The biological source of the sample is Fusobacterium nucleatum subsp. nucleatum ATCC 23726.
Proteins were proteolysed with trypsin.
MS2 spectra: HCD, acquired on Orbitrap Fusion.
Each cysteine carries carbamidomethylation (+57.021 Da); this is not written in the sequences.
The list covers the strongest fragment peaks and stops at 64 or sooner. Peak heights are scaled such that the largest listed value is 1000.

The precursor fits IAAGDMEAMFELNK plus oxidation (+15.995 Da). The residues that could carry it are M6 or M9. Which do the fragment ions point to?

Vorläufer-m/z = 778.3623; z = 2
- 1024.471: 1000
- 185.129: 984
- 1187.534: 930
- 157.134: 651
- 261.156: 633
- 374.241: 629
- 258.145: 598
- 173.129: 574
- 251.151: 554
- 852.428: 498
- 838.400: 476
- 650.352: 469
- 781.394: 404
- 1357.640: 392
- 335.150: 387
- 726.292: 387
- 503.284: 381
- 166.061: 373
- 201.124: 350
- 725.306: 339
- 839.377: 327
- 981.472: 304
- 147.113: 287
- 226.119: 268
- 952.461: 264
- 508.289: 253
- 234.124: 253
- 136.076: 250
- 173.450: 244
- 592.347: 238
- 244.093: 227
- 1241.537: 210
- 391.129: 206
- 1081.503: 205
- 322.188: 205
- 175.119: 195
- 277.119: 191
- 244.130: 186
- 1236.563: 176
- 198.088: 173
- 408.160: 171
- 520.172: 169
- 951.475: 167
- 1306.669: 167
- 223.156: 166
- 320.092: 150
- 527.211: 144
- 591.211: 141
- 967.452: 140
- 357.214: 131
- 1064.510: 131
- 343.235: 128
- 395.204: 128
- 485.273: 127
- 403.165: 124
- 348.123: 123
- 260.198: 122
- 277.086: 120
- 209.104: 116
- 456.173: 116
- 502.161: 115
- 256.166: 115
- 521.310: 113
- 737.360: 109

The modification is on M6: IAAGDM(ox)EAMFELNK. Judged by y6 at 781.394, y7 at 852.428 and y8 at 981.472, the fit is to M6 and not to M9.

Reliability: 0.99
Fragment assignments: 147.113 -> y1, 261.156 -> y2, 374.241 -> y3, 503.284 -> y4, 650.352 -> y5, 781.394 -> y6, 852.428 -> y7, 981.472 -> y8, 185.129 -> b2, 256.166 -> b3, 244.130 -> y2-NH3, 357.214 -> y3-NH3, 485.273 -> y4-H2O, 1064.510 -> y9-CH4SO, 1236.563 -> y11-CH4SO, 157.134 -> a2, 244.093 -> int AGD, 320.092 -> int GDM(ox), 348.123 -> int M(ox)EA, 391.129 -> int AGDM(ox), 408.160 -> int MFE